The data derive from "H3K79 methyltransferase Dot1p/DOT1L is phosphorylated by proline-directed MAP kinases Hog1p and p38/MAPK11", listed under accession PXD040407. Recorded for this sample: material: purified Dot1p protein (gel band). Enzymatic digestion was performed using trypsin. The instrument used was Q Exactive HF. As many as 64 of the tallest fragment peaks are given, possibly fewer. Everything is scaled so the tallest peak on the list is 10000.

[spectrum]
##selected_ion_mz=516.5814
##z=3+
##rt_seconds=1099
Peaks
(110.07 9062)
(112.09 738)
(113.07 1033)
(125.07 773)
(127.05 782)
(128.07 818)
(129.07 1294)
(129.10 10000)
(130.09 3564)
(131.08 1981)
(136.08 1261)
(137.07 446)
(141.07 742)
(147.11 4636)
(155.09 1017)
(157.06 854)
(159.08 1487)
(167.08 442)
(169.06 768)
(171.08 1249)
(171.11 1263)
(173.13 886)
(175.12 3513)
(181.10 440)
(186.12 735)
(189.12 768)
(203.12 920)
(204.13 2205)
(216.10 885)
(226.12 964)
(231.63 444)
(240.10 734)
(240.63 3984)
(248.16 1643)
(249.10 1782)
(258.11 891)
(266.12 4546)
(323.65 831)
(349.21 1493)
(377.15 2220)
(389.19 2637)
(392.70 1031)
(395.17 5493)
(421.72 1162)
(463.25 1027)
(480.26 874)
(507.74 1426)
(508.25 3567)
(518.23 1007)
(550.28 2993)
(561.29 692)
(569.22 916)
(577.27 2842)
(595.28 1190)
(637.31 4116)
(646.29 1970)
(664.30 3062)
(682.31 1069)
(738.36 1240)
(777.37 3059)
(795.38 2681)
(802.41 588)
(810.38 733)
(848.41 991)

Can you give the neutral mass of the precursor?
Using (m/z − 1.00728) × 3, the mass is 1546.722 Da.

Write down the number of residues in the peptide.
The peptide is 15 residues long.

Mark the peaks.
y1 +K 147.11; y2 +T 248.16; y3 +T 349.21; y4 +N 463.25; y5 +S 550.28; y6 +S 637.31; y7 +T 738.36; y8 +G 795.38; b2 +HQ 266.12; b3 +E 395.17; b4 +I 508.25; b5 +S 595.28; b6 +S 682.31; b8 +AG 810.38; y1-H2O 129.10; y1-NH3 130.09; y8-H2O 777.37; y8-H2O++ 389.19; y9-H2O 848.41; b2-NH3 249.10; b3-H2O 377.15; b5-H2O 577.27; b6-H2O 664.30; a4 480.26; internal AG 129.07; internal SA-CO 131.08; internal SA-H2O 141.07; internal SA 159.08; internal NT 216.10; internal QE-H2O 240.10; internal QE 258.11; immonium H 110.07

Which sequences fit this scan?
1. HQEISSAGTSSNTTK | 99%